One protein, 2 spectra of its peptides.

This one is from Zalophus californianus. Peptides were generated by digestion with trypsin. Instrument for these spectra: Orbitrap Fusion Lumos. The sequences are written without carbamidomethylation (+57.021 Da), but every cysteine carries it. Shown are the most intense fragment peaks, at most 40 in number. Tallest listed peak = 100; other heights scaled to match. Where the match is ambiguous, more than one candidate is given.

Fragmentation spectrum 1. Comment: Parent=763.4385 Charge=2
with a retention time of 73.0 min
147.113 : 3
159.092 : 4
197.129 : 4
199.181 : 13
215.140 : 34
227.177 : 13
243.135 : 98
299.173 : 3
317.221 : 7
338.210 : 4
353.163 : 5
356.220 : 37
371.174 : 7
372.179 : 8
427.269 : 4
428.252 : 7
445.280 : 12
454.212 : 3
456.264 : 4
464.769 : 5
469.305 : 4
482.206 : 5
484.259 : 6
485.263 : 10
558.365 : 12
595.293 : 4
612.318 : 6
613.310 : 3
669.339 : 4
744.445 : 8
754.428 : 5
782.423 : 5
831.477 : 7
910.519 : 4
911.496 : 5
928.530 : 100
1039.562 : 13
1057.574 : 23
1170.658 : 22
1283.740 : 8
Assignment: LEILEPSWLQGLK 0.99
Fragment ions: y1+ (147.11), y3+ (317.22), y4+ (445.28), y5+ (558.37), y6+ (744.45), y7+ (831.48), y8+ (928.53), y8++ (464.77), y9+ (1057.57), y10+ (1170.66), y11+ (1283.74), b2+ (243.14), b3+ (356.22), b4+ (469.31), y4-H2O+ (427.27), y4-NH3+ (428.25), y8-H2O+ (910.52), y8-NH3+ (911.50), y9-H2O+ (1039.56), b3-H2O+ (338.21), a2+ (215.14), p-H2O++ (754.43), IL-CO internal (199.18), IL internal (227.18), LQG internal (299.17), PSW-H2O internal (353.16), PSW internal (371.17), PSWL internal (484.26), EILE internal (485.26), PSWLQ internal (612.32), PSWLQG internal (669.34), imm(W) (159.09)

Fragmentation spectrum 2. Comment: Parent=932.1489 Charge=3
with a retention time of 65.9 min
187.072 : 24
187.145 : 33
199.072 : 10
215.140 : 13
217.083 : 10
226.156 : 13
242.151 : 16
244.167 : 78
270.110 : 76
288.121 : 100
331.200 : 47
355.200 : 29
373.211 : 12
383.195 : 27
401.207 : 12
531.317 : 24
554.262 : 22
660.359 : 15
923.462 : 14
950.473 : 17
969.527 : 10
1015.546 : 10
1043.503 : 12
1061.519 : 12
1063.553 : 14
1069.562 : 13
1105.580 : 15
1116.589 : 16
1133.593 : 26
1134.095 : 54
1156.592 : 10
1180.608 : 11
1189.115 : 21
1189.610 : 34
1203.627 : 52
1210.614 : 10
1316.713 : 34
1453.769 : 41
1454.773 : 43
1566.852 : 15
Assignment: ADTLQGASNLQELHLSTNQLESLSPK 0.99
Fragment ions: y2+ (244.17), y3+ (331.20), y5+ (531.32), y6+ (660.36), y9+ (1015.55), y10+ (1116.59), y11+ (1203.63), y12+ (1316.71), y13+ (1453.77), y14+ (1566.85), y19++ (1069.56), y21++ (1133.59), b2+ (187.07), b3+ (288.12), b4+ (401.21), y2-H2O+ (226.16), y22-NH3++ (1189.12), b3-H2O+ (270.11), b4-H2O+ (383.20), a4+ (373.21), TL-CO internal (187.15), DT-H2O internal (199.07), TL internal (215.14), DT internal (217.08), LQ internal (242.15), y21++ iso1 (1134.10), y22-NH3++ iso1 (1189.61), y13+ iso1 (1454.77)

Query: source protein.
Leucine-rich alpha-2-glycoprotein (LRG1, A0A6J2C9H9).

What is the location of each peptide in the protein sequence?
ADTLQGASNLQELHLSTNQLESLSPK (92-117), LEILEPSWLQGLK (159-171).

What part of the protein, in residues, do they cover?
The sequence coverage is 39 of 354 residues, equal to 11%.